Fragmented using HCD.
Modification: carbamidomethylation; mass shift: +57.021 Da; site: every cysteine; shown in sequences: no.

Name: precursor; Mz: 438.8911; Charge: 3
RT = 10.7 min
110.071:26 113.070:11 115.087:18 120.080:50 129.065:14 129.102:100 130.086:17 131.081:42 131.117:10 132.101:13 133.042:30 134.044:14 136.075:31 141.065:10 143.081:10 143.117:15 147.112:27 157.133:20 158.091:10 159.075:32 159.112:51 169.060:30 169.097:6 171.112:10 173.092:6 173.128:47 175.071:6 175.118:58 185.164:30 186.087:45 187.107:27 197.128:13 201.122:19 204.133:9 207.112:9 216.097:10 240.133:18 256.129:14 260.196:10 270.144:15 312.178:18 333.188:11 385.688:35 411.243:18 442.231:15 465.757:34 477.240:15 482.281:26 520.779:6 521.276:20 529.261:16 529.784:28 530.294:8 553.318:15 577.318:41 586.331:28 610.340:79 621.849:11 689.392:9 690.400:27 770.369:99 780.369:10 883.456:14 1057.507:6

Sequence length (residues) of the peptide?
Its length is 13 residues.

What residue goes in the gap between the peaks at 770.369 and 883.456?
The residue matching the gap of 113.087 is leucine or isoleucine (L/I), residue mass 113.084.

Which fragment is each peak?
{"y1 +R": 175.12, "y2 +H": 312.18, "y3 +V": 411.24, "y4 +A": 482.28, "y5 +A": 553.32, "y6 +G": 610.34, "y7 +C": 770.37, "y7++": 385.69, "y8 +I": 883.46, "y8++": 442.23, "y10 +SS": 1057.51, "y10++": 529.26, "b2 +AS": 159.08, "y1-NH3": 158.09, "b2-H2O": 141.07, "b3-H2O": 240.13, "a2": 131.08, "immonium H": 110.07, "immonium C(cam)": 133.04}

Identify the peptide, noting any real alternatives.
ASVSSICGAAVHR
Confidence: high, 99%
Next best: -

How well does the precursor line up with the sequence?
The calculated m/z is 438.8909, so the error is +0.3 ppm.

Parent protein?
Cochlin (COCH, O43405), residues 68 to 80.

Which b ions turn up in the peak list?
b2.